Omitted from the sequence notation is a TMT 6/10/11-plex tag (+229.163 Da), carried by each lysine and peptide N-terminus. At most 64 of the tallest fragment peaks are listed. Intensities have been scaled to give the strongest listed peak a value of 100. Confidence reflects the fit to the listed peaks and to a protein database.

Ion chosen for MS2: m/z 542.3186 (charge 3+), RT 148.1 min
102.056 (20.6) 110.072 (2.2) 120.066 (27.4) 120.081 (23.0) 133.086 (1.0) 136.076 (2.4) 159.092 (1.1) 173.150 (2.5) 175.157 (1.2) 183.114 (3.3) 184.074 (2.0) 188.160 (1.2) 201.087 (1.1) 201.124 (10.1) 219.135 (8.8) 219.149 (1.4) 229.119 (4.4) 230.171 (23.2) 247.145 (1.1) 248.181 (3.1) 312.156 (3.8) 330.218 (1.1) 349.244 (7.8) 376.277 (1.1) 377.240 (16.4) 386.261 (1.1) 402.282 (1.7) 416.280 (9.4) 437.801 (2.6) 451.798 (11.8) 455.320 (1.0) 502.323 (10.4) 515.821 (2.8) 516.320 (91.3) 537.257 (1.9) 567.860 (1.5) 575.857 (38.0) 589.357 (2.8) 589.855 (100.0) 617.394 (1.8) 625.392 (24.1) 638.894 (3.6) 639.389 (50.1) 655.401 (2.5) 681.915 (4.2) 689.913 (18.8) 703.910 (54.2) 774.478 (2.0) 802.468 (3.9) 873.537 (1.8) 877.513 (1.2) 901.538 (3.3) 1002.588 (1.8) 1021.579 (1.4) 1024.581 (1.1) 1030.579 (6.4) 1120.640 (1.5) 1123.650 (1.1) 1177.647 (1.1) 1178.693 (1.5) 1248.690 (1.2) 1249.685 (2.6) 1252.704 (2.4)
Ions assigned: 102.056 y1-H2O, 120.066 y1, 120.081 F immonium, 201.087 int AE, 201.124 y2-H2O, 219.135 y2, 219.149 int FV-CO, 229.119 int VE, 230.171 cleaved tag, 247.145 int FV, 349.244 a1, 377.240 b1, 416.280 b3 2+, 451.798 b4 2+, 455.320 int PK, 516.320 b5 2+, 589.855 b6 2+, 639.389 b7 2+, 655.401 int PKAE, 703.910 b8 2+, 802.468 int PKAEF, 901.538 int PKAEFV, 1178.693 b6
Peptide candidates:
1) FPKAEFVEVT, probability 0.99
PTMs: only the fixed ones | Calculated mass: 1623.9278 Da | Precursor mass error: +3.8 ppm | Explained intensity: 74% | Backbone bonds with an ion: 8 of 9 | Neutral mass: 1623.934 Da | Specificity: one end was not made by the enzyme | Residues the ladder does not order: P2-K3

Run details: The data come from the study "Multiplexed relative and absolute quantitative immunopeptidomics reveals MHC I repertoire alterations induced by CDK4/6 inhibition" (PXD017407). In terms of species, the sample is from Homo sapiens. MHC class I peptides immunoprecipitated with heavy-labelled hipMHC standards added, size-exclusion filtered, TMT 6-plex labelled, SP3 cleanup; C18 trap and analytical capillary column, Q Exactive HF-X. Enzyme: trypsin. These are HCD spectra.